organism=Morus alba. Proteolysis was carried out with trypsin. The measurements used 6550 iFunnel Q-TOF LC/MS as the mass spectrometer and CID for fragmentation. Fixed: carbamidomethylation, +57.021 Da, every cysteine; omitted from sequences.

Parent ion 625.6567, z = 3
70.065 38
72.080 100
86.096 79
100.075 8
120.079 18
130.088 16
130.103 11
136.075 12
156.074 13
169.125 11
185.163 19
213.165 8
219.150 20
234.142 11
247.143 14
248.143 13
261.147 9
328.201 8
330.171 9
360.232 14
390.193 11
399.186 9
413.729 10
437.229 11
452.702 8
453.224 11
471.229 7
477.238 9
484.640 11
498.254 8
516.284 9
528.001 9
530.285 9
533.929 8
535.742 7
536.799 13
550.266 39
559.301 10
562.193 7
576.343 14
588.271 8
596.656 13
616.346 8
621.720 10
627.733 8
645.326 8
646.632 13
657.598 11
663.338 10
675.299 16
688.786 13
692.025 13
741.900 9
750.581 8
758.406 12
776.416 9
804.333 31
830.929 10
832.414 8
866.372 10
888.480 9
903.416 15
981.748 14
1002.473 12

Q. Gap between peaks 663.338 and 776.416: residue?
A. A difference of 113.078 is observed; it matches leucine or isoleucine (L/I), residue mass 113.084.

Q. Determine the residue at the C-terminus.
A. Lysine (K)

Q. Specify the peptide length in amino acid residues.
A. Number of residues: 16.

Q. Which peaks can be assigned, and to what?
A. y2+ +SK at 234.142, y5+ +YYD at 675.299, y6+ +E at 804.333, y7+ +V at 903.416, y8+ +V at 1002.473, y9++ +P at 550.266, b2+ +VF at 247.143, b3+ +L at 360.232, b6+ +ESS at 663.338, b7+ +L at 776.416, y1-NH3+ at 130.088, b6-H2O+ at 645.326, b7-H2O+ at 758.406, a2+ at 219.150, imm. P at 70.065, imm. V at 72.080, imm. L/I at 86.096, imm. F at 120.079, imm. Y at 136.075

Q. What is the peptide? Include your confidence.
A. VFLESSLPVVEYYDSK, probability 99%